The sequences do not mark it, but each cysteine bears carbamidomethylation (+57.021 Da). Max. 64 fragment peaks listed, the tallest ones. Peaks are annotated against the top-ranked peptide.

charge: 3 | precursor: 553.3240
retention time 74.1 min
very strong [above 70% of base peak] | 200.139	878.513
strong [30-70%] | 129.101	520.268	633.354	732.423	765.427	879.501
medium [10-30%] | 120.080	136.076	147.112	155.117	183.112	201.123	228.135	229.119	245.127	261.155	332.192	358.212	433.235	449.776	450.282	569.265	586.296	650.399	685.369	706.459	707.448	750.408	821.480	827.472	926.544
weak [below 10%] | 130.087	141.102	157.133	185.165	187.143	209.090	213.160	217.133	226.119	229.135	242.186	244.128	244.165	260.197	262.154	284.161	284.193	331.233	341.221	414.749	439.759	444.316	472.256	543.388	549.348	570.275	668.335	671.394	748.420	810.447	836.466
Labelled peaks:
mz,ion
120.08,imm(F)
129.10,y1-H2O
130.09,y1-NH3
147.11,y1
242.19,b2
244.13,y2-NH3
261.16,y2
332.19,y3
358.21,int PFL
433.24,y4
472.26,int PFLN
520.27,y5
586.30,int PFLNN
633.35,y6
685.37,int PFLNNV
732.42,y7
810.45,b7-NH3
827.47,b7
926.54,b8
Best hit: LKPFLNNVVLSTANK
P(correct): 99%
Formula: C76H128N20O21
Calculated mass: 1656.9563 Da
Precursor mass error: -3.7 ppm
Matched intensity: 37%
Bond coverage: 9 of 14
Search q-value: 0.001
Source protein: Phosphoglycerate mutase 3 (GPM3, Q12326)
Precursor neutral mass: 1656.950 Da

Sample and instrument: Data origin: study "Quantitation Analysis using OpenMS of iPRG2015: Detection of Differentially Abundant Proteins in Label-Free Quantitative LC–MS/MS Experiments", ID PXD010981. The sample is from Saccharomyces cerevisiae. Experimental condition: strain: S288c (ATCC 204508); material: tryptic digest of whole cells with spiked-in protein digests; spike-in mixture: sample 1. For digestion, trypsin was used. Fragmentation was carried out by HCD, with Q Exactive as the instrument.